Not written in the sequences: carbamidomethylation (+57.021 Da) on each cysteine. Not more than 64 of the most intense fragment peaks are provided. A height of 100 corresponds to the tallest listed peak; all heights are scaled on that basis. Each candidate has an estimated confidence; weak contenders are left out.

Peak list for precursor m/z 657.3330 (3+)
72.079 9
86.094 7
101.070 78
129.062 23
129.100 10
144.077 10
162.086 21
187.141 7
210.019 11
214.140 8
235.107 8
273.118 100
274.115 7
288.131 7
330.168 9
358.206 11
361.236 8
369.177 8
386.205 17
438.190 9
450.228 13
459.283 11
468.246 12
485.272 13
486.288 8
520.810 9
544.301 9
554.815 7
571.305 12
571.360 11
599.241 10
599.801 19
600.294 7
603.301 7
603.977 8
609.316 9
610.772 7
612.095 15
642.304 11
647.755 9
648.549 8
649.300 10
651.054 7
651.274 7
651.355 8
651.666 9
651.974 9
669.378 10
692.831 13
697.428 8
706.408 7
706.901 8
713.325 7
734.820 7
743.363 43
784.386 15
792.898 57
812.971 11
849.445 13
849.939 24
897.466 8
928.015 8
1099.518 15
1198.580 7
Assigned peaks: 669.378 [y6+], 897.466 [y8+], 1099.518 [y10+], 1198.580 [y11+], 599.801 [y11++], 692.831 [y12++], 743.363 [y13++], 792.898 [y14++], 849.445 [y15++], 609.316 [y16+++], 273.118 [b3+], 386.205 [b4+], 485.272 [b5+], 651.355 [y6-H2O+], 784.386 [y14-NH3++], 369.177 [b4-NH3+], 468.246 [b5-NH3+], 358.206 [a4+], 651.666 [parent-NH3+++], 72.079 [imm. V], 86.094 [imm. L/I], 101.070 [imm. Q]
Call: SGQIVTWVSDPMHGNTIK, good
Modified residues: none
Elemental formula: C86H136N24O27S
Calculated mass: 1968.9727 Da
Explained intensity: 54%
Bonds covered: 9 of 17
Protein match: Phospho-2-dehydro-3-deoxyheptonate aldolase (L484_012737, W9RWI1)
Position in protein: 430-447
Stretches of unproven order: S1-G2, S9-D10, P11-M12, H13-K18

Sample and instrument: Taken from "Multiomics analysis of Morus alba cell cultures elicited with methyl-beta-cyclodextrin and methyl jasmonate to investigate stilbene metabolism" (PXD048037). Sample organism: Morus alba. The digesting enzyme was trypsin. Instrument and fragmentation method: 6550 iFunnel Q-TOF LC/MS, CID.